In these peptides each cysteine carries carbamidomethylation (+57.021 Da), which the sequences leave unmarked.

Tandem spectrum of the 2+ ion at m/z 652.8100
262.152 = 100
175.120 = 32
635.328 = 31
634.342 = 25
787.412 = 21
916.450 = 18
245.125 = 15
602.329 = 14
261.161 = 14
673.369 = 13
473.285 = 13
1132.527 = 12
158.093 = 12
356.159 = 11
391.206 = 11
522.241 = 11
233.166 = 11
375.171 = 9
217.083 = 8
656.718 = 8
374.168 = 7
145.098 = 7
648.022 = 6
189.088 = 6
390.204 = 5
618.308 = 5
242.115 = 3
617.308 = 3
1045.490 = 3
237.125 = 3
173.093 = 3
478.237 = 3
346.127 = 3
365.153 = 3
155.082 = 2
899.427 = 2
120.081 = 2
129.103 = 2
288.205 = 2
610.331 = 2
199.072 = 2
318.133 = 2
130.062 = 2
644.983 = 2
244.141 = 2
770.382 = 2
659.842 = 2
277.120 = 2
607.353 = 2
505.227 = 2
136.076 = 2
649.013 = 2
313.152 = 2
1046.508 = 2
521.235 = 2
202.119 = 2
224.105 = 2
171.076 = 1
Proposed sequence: ATSEENAEGQIR [confident]
Theoretical neutral mass: 1303.6004 Da
Share of listed intensity explained: 33%
Cleavages seen: 9 of 11
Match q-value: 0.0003
Precursor neutral mass: 1303.605 Da
Identified fragments: 175.120 y1, 288.205 y2, 473.285 y4, 602.329 y5, 673.369 y6, 787.412 y7, 916.450 y8, 1045.490 y9, 1132.527 y10, 173.093 b2, 158.093 y1-NH3, 770.382 y7-NH3, 899.427 y8-NH3, 155.082 b2-H2O, 242.115 b3-H2O, 145.098 a2, 318.133 int(TSE), 346.127 int(SEE)

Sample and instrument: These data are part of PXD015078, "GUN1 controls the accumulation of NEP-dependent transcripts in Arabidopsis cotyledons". Origin (species): Arabidopsis thaliana. Sample conditions: strain: Col-0; genotype: wild type; material: seedlings (cotyledons); treatment: none (no lincomycin); time: 6 days after sowing; extract: soluble protein fraction. Enzyme used for proteolysis: trypsin. The instrument in this experiment was Q Exactive.